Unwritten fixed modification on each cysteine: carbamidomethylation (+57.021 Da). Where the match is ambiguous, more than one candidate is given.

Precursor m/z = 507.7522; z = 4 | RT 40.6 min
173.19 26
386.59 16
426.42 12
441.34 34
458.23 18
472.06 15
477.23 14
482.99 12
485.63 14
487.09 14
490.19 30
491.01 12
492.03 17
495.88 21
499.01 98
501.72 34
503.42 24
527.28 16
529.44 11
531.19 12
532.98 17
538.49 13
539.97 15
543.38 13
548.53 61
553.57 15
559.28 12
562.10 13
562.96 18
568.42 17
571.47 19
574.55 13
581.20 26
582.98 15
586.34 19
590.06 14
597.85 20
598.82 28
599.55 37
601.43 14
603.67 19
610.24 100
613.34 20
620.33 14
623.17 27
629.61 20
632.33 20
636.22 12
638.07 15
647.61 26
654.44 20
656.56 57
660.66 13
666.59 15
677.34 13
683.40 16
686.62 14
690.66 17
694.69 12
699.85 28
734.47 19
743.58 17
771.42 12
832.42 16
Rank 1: KVEWSSDTVDNEHLGRR
P(correct): 99%
Next best: none close
Calculated mass: 2026.9821 Da
Error: -1.2 ppm
Backbone bonds with an ion: 7 of 16
From protein: E3 ubiquitin-protein ligase PPP1R11 (PPP1R11, A0ABM5FIS9)
Measured neutral mass: 2026.980 Da
Stretches of unproven order: K1-W4, N11-R17
Ion assignments: 441.34 (y7++), 499.01 (y8++), 548.53 (y9++), 598.82 (y10++), 656.56 (y11++), 699.85 (y12++), 743.58 (y13++), 543.38 (b4), 832.42 (b7), 574.55 (b10++), 503.42 (prec-H2O++++)

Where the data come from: Sample from Pogona vitticeps. Enzymatic digestion was performed using trypsin. Spectrometer: Orbitrap Fusion Lumos. Expect fragment mass errors of up to 0.5 m/z.